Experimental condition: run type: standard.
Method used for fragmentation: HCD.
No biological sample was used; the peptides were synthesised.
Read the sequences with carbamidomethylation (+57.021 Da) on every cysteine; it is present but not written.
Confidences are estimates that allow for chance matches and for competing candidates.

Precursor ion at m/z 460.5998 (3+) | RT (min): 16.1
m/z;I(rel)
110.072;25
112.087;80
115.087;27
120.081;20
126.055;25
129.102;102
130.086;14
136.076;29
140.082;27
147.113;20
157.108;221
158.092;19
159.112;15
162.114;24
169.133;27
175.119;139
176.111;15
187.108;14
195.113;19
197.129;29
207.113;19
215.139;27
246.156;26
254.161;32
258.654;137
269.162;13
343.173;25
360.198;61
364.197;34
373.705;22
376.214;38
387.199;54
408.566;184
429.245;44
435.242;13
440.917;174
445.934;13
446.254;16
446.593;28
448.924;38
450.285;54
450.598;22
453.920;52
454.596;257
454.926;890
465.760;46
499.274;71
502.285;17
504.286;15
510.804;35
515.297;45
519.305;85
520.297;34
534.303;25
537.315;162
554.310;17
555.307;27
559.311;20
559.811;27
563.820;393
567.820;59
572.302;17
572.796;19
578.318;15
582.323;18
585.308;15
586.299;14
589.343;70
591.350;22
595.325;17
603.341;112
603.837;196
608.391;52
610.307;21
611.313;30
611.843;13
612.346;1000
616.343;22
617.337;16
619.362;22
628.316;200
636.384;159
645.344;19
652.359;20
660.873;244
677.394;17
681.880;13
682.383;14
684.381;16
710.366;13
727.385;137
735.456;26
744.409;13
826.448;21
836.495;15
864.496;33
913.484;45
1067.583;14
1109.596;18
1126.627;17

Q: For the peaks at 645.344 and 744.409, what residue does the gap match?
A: The peaks are 99.065 apart, matching valine (V) with residue mass 99.068.

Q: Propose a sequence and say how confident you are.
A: RPPVSVVERNAR, 0.99

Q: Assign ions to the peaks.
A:
112.087,Imm-R-NH3
157.108,y1-H2O
158.092,y1-NH3
159.112,int. VS-CO
169.133,int. PV-CO
175.119,y1
176.111,b3++
187.108,int. VS
195.113,int. PP
197.129,int. PV
246.156,y2
254.161,b2
258.654,y4++
269.162,b5++
343.173,y3-NH3
360.198,y3
364.197,y6-NH3++
376.214,y10+++
408.566,y11+++
450.285,b4
454.596,p-H2O+++
454.926,p-NH3+++
465.760,y8++
499.274,y4-NH3
502.285,b9-NH3++
510.804,b9++
515.297,y9++
519.305,b5-H2O
537.315,b5
555.307,y10-NH3++
559.311,b10-NH3++
559.811,b10-NH3++ 13C
563.820,y10++
567.820,b10++
603.341,b11++
603.837,y11-NH3++
608.391,a6
612.346,y11++
619.362,b6-NH3
628.316,y5-NH3
636.384,b6
645.344,y5
727.385,y6-NH3
735.456,b7
744.409,y6
826.448,y7-NH3
836.495,a8
864.496,b8
913.484,y8-NH3
1109.596,y10-NH3
1126.627,y10